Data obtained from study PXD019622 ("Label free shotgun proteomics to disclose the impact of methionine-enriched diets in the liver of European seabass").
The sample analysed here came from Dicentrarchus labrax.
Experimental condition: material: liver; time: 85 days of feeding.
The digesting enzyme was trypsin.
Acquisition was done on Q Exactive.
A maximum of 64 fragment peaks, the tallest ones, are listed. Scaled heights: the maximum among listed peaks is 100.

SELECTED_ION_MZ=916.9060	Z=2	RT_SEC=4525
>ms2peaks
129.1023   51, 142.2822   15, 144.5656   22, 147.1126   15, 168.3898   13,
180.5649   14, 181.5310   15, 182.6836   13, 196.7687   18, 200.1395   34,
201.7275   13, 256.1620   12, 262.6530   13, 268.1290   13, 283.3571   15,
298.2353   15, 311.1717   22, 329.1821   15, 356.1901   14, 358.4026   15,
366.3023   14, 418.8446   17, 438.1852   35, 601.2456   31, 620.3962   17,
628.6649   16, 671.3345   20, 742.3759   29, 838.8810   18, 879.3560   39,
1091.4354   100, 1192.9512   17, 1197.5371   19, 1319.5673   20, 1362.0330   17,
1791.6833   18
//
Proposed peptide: AKEEGQVPDMFYC(cam)MK, probability 99%
Mods: carbamidomethylation on C13
Formula: C79H121N19O25S3
Precursor error: +1.7 ppm
Explained intensity: 47%
Order not fixed by the main ion series: A1-K2, E4-V7, P8-D9, M10-F11, C13-M14
Fragment matches: {"y_1-H2O": 129.1023, "y_1": 147.1126, "b_2": 200.1395, "b_3-H2O": 311.1717, "b_3": 329.1821, "y_3": 438.1852, "y_4": 601.2456, "b_7": 742.3759, "y_6": 879.3560, "y_8": 1091.4354}